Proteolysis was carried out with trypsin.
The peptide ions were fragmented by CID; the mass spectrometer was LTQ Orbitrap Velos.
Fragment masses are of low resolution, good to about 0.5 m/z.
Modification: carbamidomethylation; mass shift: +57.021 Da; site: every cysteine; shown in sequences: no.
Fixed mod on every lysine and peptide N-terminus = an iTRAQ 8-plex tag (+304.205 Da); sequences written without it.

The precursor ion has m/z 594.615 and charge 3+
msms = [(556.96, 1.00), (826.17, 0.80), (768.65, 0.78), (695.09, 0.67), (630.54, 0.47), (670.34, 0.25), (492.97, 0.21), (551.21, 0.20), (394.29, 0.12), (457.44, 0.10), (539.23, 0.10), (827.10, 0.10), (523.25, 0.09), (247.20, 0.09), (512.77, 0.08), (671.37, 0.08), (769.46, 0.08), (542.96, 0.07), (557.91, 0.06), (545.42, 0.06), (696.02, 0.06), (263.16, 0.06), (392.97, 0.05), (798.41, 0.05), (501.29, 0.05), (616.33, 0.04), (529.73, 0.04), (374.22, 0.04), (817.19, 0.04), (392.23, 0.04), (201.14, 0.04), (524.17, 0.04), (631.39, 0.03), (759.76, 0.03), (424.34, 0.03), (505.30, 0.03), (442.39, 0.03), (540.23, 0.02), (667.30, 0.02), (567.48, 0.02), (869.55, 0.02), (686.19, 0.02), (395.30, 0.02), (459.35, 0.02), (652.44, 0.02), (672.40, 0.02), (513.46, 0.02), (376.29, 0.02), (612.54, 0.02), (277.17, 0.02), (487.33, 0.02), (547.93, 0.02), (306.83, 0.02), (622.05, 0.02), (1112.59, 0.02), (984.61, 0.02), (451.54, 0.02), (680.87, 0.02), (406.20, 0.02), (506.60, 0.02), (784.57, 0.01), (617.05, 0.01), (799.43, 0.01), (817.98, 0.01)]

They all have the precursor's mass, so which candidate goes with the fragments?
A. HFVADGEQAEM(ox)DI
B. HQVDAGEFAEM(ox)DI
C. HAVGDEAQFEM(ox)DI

The peptide is HAVGDEAQFEM(ox)DI (C).

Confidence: secure, 99%
Annotation:
| m/z | ion |
|---|---|
| 247.20 | y2 |
| 394.29 | y3 |
| 395.30 | y3 iso1 |
| 442.39 | b1 |
| 457.44 | b6²⁺ |
| 492.97 | b7²⁺ |
| 505.30 | y4-H2O |
| 523.25 | y4 |
| 524.17 | y4 iso1 |
| 556.96 | b8²⁺ |
| 630.54 | b9²⁺ |
| 670.34 | y5 |
| 671.37 | y5 iso1 |
| 695.09 | b10²⁺ |
| 768.65 | b11²⁺ |
| 798.41 | y6 |
| 799.43 | y6 iso1 |
| 826.17 | b12²⁺ |
| 869.55 | y7 |
| 984.61 | b7 |
| 1112.59 | b8 |